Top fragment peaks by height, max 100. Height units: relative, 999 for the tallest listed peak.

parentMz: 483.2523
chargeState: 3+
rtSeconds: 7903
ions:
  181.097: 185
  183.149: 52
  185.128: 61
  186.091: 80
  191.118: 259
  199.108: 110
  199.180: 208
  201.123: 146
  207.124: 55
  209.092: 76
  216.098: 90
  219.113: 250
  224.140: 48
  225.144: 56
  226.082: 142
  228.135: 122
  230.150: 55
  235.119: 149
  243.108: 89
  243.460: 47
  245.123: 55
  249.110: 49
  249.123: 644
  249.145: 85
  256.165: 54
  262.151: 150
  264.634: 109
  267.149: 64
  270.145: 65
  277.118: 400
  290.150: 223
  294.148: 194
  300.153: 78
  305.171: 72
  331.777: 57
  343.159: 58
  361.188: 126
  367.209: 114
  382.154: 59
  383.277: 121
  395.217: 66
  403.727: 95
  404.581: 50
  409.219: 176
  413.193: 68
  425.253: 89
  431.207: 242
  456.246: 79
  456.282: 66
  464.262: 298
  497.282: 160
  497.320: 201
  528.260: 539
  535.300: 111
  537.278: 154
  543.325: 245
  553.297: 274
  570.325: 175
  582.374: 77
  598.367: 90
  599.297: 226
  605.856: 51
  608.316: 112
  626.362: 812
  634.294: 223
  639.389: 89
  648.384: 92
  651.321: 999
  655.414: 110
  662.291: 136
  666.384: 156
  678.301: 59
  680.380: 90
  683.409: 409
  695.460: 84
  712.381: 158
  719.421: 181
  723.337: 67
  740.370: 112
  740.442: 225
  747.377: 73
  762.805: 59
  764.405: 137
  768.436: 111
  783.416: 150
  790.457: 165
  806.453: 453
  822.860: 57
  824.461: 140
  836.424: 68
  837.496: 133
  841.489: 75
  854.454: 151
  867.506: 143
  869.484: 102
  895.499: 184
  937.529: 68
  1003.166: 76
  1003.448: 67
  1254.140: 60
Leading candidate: FEVAFAALAPHM(+15.99)K, probability 99%
Monoisotopic mass: 1446.7330 Da; Mass error: +1.5 ppm; Bonds covered: 9 of 12; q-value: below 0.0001; Protein: Argininosuccinate synthase (argG, Q8KDE0); Order not shown by the fragments: F1-E2, V3-F5
Ion assignments:
y2-CH4SO 230.150
a2 249.123
AAL internal 256.165
y4 2+ 264.634
b2 277.118
AFA internal 290.150
y2 294.148
y5 2+ 300.153
AFAA internal 361.188
y3-CH4SO 367.209
PHM(+15.99) internal 382.154
y3 431.207
y4-CH4SO 464.262
y4 528.260
y5-CH4SO 535.300
y5 599.297
y6-CH4SO 648.384
b12 2+ 651.321
y6 712.381
y7-CH4SO 719.421
y7 783.416
y8-CH4SO 790.457
y8 854.454
y9-CH4SO 937.529

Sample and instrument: Taxon: Chlorobaculum tepidum TLS. Recorded for this sample: material: whole cell lysate; time: 40 hours post incubation. The protein sample was treated with trypsin for digestion. The data were collected using HCD fragmentation.